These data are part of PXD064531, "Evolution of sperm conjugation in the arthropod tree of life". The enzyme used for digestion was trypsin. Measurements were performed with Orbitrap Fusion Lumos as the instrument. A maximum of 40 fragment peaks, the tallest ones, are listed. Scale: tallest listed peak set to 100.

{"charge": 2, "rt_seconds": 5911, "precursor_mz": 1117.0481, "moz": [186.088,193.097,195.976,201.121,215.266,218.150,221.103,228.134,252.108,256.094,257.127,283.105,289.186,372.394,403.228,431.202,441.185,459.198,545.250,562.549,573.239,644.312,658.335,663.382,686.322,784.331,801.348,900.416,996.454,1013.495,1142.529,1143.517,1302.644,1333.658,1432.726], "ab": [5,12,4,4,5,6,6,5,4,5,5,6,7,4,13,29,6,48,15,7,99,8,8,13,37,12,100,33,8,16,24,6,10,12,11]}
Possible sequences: {"LGEHNIDVLEGNEQFINAAK plus a sodium ion in place of a proton (+21.982 Da), site not determined": "90%"}
Neutral mass: 2232.082 Da
Fragment assignments:
b7: 801.348
b5: 573.239
b4: 459.198
b6: 686.322
b8: 900.416
a4: 431.202
b10: 1142.529
b9: 1013.495
y4: 403.228
y6: 663.382
b7-NH3: 784.331
y12: 1333.658
y13: 1432.726
y12-H2O 2+: 658.335
y3: 289.186
y2: 218.150
b4-H2O: 441.185
int(NI): 228.134
int(NA): 186.088
y2-NH3: 201.121
int(HN): 252.108